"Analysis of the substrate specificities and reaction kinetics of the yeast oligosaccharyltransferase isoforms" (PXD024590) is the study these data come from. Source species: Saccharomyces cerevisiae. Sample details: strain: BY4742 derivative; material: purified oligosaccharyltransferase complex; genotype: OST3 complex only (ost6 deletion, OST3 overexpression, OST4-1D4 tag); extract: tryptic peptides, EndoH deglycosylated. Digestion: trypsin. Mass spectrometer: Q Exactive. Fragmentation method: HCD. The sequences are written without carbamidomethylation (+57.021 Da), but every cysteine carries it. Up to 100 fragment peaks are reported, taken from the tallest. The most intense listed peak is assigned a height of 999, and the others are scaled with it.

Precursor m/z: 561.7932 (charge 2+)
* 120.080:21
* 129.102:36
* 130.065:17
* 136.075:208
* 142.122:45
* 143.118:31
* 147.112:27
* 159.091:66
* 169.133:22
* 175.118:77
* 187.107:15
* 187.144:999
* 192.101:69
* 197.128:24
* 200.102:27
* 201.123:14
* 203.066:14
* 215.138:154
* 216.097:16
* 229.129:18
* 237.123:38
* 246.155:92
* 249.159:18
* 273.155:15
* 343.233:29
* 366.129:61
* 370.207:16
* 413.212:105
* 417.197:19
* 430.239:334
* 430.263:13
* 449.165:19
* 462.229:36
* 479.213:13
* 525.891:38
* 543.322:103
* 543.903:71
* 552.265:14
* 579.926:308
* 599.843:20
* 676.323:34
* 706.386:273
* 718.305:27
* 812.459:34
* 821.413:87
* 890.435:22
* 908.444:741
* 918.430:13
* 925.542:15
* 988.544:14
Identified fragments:
y1 +R: 175.118
y2 +A: 246.155
y4 +PS: 430.239
y5 +I: 543.322
y6 +Y: 706.386
y7 +D: 821.413
y8 +S: 908.444
b2 +TI: 215.138
b4 +SD: 417.197
y2-NH3: 229.129
y4-NH3: 413.212
y8-H2O: 890.435
b2-H2O: 197.128
a2: 187.144
int. IS: 201.123
int. SD: 203.066
int. SDY: 366.129
int. ISDY: 479.213
Imm-Y: 136.075
First choice: TISDYIPSAR, 0.99
Elemental formula: C49H79N13O17; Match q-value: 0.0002; Residues whose order the peaks leave open: T1-I2, P7-S8